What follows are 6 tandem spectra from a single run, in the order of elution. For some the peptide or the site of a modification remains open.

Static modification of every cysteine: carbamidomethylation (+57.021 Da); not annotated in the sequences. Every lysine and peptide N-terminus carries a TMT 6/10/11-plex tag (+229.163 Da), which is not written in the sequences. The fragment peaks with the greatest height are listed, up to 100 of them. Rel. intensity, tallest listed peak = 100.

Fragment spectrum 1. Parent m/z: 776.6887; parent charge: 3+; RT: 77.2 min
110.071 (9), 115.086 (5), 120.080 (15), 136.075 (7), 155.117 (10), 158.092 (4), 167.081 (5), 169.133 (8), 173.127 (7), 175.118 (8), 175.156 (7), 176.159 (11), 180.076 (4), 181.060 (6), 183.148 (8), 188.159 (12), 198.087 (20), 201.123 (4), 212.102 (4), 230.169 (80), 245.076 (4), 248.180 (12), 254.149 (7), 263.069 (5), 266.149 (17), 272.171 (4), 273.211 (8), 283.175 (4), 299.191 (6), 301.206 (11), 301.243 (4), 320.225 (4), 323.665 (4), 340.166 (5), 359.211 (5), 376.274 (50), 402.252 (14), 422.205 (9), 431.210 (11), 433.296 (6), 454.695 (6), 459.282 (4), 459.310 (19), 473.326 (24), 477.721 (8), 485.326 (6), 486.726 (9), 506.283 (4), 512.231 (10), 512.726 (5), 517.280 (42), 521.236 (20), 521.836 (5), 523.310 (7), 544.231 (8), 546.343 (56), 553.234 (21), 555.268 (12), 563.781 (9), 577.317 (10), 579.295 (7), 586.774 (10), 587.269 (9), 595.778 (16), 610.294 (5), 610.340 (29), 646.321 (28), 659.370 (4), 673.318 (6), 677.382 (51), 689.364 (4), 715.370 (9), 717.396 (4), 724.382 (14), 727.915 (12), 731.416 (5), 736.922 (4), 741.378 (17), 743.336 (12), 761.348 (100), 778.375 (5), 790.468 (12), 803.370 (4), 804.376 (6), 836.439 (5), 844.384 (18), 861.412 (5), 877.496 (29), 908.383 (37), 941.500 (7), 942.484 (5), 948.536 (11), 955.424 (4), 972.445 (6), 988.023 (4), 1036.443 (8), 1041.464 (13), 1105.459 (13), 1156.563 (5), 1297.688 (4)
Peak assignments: {"y1": 376.274, "y2": 523.310, "y3": 610.340, "y4": 741.378, "y6": 941.500, "b1": 301.206, "b2": 402.252, "b3": 517.280, "b4": 646.321, "b5": 761.348, "b6": 908.383, "b7": 1036.443, "y2-CH4SO": 459.310, "y2-NH3": 506.283, "y3-CH4SO": 546.343, "y4-CH4SO": 677.382, "y5-CH4SO": 790.468, "y6-CH4SO": 877.496, "y7-CH4SO": 948.536, "b5-H2O": 743.336, "b6-CH4SO": 844.384, "b7-CH4SO": 972.445, "b8-H3PO4": 1105.459, "a1": 273.211, "whole tag": 230.169}
Possible peptides:
- ATDEDM(+15.99)QS(+79.97)LASLMSM(+15.99)K: near certain
Precursor mass error: -2.5 ppm; Bonds covered: 12 of 15; Protein: EH domain-binding protein 1 (EHBP1, Q8NDI1); Protein's organism: Homo sapiens; Order taken from the database: S8-A10, S11-L12

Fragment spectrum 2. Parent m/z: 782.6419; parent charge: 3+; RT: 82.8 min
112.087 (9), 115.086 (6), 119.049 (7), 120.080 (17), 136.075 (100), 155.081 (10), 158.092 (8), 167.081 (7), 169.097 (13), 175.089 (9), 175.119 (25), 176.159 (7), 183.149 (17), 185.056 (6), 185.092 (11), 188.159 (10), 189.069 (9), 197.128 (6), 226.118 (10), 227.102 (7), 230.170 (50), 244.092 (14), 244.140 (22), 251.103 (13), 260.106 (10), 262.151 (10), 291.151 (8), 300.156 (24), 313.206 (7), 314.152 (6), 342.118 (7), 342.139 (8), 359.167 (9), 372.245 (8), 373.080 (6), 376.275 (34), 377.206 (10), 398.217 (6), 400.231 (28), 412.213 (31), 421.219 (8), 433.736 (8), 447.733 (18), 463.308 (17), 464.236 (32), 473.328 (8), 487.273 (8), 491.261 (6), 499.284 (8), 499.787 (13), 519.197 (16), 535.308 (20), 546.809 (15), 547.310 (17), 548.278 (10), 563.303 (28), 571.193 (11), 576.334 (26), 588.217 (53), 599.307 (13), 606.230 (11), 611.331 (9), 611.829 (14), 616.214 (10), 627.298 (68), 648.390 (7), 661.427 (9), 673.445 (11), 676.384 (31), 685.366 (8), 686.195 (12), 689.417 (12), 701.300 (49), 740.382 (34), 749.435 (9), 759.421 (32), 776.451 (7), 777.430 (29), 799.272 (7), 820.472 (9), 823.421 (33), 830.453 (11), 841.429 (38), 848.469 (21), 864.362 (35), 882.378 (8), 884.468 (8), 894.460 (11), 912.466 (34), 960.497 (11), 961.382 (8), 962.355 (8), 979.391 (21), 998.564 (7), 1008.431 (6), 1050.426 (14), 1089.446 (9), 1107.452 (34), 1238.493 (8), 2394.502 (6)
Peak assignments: {"y1": 175.119, "y2": 342.118, "b1": 377.206, "b2": 464.236, "b3": 627.298, "b4": 740.382, "b5": 841.429, "b6": 912.466, "y1-NH3": 158.092, "y2-H3PO4": 244.140, "y3-H3PO4": 359.167, "y4-H3PO4": 519.197, "y5-H3PO4": 686.195, "y6-H3PO4": 799.272, "b3-CH4SO": 563.303, "b4-CH4SO": 676.384, "b5-CH4SO": 777.430, "b5-H2O": 823.421, "b6-CH4SO": 848.469, "b6-H2O": 894.460, "a3": 599.307, "a6": 884.468, "internal-GAD": 244.092, "internal-AMG": 260.106, "R-NH3 immonium": 112.087, "Y immonium": 136.075, "whole tag": 230.170}
Possible peptides:
- M(+15.99)SYLTAMGADYLS(+79.97)CDS(+79.97)R: very likely
- M(+15.99)SYLTAMGADY(+79.97)LSCDS(+79.97)R: long shot
Precursor mass error: +0.8 ppm; Bonds covered: 8 of 16; Protein: Tight junction protein 2 (TJP2, Q9UDY2); Protein's organism: Homo sapiens; Order taken from the database: M7-D15

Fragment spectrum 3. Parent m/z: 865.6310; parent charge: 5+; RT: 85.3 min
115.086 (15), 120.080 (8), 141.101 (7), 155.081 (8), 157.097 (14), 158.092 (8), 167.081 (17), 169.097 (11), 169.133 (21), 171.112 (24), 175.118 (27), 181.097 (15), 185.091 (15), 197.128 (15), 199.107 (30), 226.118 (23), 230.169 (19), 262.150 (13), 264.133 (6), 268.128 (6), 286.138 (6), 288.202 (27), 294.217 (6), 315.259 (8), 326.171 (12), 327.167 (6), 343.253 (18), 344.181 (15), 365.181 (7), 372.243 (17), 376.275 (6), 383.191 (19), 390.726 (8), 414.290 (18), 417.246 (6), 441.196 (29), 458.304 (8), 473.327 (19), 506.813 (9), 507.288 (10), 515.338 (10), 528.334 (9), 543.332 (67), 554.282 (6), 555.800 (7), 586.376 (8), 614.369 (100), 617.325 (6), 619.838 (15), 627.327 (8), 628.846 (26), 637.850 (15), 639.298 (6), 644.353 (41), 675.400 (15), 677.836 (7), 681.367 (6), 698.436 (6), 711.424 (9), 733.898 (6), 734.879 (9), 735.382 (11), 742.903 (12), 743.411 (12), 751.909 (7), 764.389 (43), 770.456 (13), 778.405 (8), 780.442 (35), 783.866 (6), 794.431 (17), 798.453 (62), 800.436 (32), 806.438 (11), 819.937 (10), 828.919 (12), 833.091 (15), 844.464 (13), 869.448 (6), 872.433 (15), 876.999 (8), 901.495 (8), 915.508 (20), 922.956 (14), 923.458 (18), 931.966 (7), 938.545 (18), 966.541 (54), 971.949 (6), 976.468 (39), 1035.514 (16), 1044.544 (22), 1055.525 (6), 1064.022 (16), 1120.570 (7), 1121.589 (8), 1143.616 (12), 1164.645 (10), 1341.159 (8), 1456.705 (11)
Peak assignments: {"y1": 175.118, "y2": 288.202, "y3": 417.246, "y5": 617.325, "y6": 764.389, "y8": 976.468, "y13++": 783.866, "y17++": 971.949, "b1": 343.253, "b2": 414.290, "b3": 543.332, "b4": 614.369, "b5": 711.424, "b6": 798.453, "b8": 966.541, "b10": 1164.645, "y1-NH3": 158.092, "y13-H3PO4++": 734.879, "y15-H3PO4++": 828.919, "y16-H3PO4++": 872.433, "y17-H3PO4++": 922.956, "y19-H3PO4++": 1035.514, "y20-H3PO4++": 1064.022, "y21-H3PO4++": 1120.570, "b6-H2O": 780.442, "a1": 315.259, "a3": 515.338, "a4": 586.376, "a6": 770.456, "a8": 938.545, "internal-AP-CO": 141.101, "internal-GP": 155.081, "internal-PS-CO": 157.097, "internal-PS-H2O": 167.081, "internal-AP": 169.097, "internal-PV-CO": 169.133, "internal-LG": 171.112, "internal-PT-H2O": 181.097, "internal-PS": 185.091, "internal-PV": 197.128, "internal-PT": 199.107, "internal-PQ": 226.118, "internal-TPS-H2O": 268.128, "internal-TPS": 286.138, "internal-PVE": 326.171, "internal-PQT": 327.167, "internal-PTPS": 383.191, "internal-PVED": 441.196, "internal-PVEDL": 554.282, "internal-PTPVED": 639.298, "F immonium": 120.080, "whole tag": 230.169, "y13-H3PO4++ isotope": 735.382, "y17-H3PO4++ isotope": 923.458}
Possible peptides:
- LAEAPSPAPTPSPTPVEDLGPQTSTSPGRLS(+79.97)PDFAEELR: near certain
Precursor mass error: +0.8 ppm; Bonds covered: 16 of 38; Order taken from the database: P7-A8, P9-T10, P11-Q22, T23-S26, P27-S31, P32-D33, A35-E36

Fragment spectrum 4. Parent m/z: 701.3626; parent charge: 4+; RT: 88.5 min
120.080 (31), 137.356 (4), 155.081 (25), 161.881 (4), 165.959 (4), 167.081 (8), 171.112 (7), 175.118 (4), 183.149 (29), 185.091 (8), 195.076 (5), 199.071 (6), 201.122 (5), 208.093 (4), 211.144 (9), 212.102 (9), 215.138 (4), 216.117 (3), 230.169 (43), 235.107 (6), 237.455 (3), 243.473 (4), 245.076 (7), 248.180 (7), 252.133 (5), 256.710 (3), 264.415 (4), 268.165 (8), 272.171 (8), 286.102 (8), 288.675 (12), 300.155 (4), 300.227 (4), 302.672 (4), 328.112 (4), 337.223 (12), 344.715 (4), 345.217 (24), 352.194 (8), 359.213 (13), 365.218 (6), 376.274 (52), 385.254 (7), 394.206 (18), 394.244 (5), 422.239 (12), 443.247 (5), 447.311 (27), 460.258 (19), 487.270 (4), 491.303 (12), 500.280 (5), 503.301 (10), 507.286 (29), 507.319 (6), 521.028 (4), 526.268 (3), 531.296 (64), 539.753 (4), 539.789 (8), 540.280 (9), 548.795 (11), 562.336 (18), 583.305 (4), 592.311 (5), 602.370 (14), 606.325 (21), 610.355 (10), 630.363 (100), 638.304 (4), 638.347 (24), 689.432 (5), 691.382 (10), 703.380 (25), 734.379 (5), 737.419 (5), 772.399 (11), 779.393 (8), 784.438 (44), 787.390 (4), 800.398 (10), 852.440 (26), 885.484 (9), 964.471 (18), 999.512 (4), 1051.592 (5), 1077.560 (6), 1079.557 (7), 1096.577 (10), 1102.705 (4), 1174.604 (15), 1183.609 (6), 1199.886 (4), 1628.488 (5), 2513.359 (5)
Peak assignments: {"y1": 376.274, "y2": 491.303, "y3": 606.325, "y4": 703.380, "y4++": 352.194, "b1": 359.213, "b2": 460.258, "b3": 531.296, "b4": 630.363, "b6": 784.438, "b9": 1051.592, "y5-H3PO4": 772.399, "y6-H3PO4": 885.484, "y6-H3PO4++": 443.247, "y8-H3PO4": 1096.577, "y8-H3PO4++": 548.795, "y9-H3PO4": 1183.609, "y9-H3PO4++": 592.311, "a3": 503.301, "a4": 602.370, "internal-PGP": 252.133, "internal-AVP": 268.165, "internal-GIE": 300.155, "internal-PDD": 328.112, "internal-PGPL": 365.218, "internal-PGPLG": 422.239, "whole tag": 230.169}
Possible peptides:
- ETAVPGPLGIEDISPNLS(+79.97)PDDK: near certain
Precursor mass error: +2.5 ppm; Bonds covered: 10 of 21; Protein: TP53-binding protein 1 (TP53BP1, Q12888); Protein's organism: Homo sapiens; Order taken from the database: P5-G6, P7-G9, I10-S18

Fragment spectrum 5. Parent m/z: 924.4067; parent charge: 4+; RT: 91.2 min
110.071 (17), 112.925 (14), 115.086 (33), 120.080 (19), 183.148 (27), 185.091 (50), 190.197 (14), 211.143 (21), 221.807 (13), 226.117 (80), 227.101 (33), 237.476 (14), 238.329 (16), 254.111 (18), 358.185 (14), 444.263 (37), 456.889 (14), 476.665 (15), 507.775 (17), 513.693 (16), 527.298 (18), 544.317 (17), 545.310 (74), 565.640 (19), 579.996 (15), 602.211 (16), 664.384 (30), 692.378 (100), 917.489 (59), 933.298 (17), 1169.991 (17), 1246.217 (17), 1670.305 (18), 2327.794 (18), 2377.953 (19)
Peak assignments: {"b2": 444.263, "b3": 545.310, "b4": 692.378, "b6": 917.489, "y2-H3PO4": 185.091, "b3-H2O": 527.298, "a4": 664.384, "internal-PL-CO": 183.148, "internal-PL": 211.143, "internal-PQ": 226.117, "internal-PE": 227.101, "internal-PEMED": 602.211, "H immonium": 110.071, "F immonium": 120.080}
Possible peptides:
- VDTFPQPLAAPQCHTLLAPEMEDNEMSCS(+79.97)P: toss-up

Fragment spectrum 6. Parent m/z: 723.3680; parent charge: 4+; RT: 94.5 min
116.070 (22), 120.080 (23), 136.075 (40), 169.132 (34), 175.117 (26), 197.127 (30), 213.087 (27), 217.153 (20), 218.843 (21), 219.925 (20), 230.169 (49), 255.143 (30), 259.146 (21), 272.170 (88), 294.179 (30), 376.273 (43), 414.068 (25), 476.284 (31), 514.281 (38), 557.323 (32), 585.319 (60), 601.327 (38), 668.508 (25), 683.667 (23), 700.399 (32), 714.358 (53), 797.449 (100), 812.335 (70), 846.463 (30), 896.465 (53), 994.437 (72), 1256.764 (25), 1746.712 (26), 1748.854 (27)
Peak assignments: {"y1": 175.117, "y2": 272.170, "y5": 601.327, "y6": 700.399, "y7": 797.449, "b5": 812.335, "y2-NH3": 255.143, "b3-H3PO4": 514.281, "b4-H3PO4": 585.319, "b5-H3PO4": 714.358, "b7-H2O": 994.437, "internal-PV-CO": 169.132, "internal-PV": 197.127, "internal-PPV": 294.179, "whole tag": 230.169}
Possible peptides:
- TNS(+79.97)AEVTPPVLSVMGEATPVSIEPR: likely
- T(+79.97)NSAEVTPPVLSVMGEATPVSIEPR: long shot
Protein: Mitotic deacetylase-associated SANT domain protein (MIDEAS, Q6PJG2); Protein's organism: Homo sapiens

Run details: Taxon: Homo sapiens. Enzymatic digestion was performed using trypsin. MS/MS acquired on Q Exactive.